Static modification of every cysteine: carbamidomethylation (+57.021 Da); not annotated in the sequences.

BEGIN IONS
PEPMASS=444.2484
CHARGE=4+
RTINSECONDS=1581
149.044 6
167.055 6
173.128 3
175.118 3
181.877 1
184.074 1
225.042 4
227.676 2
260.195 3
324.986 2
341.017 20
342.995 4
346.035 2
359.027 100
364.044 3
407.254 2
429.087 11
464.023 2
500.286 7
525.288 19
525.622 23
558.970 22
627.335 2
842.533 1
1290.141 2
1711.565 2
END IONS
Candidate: VTGFVRDGERVAGVGVR, fairly confident, 90%
Mods: none; Theoretical neutral mass: 1772.9646 Da; Cleavages seen: 5 of 16; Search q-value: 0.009; Measured neutral mass: 1772.964 Da; Order not fixed by the main ion series: G3-D7, G8-E9, R10-V16
Annotation: 173.128 (a2+), 175.118 (y1+), 407.254 (y8++), 500.286 (y10++), 525.288 (y15+++), 525.622 (y15+++ 13C), 558.970 (y16+++), 627.335 (y12-NH3++)

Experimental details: The sample is from Mycolicibacterium smegmatis. Recorded for this sample: material: cells; genotype: wild type (untagged); time: stationary phase (24 h); medium: Middlebrook 7H9 with 0.2% glycerol and 0.05% Tween 80; extract: anti-FLAG immunoprecipitation eluate. Peptides were produced with trypsin as the protease. Instrument and fragmentation method: Orbitrap Fusion Lumos, HCD.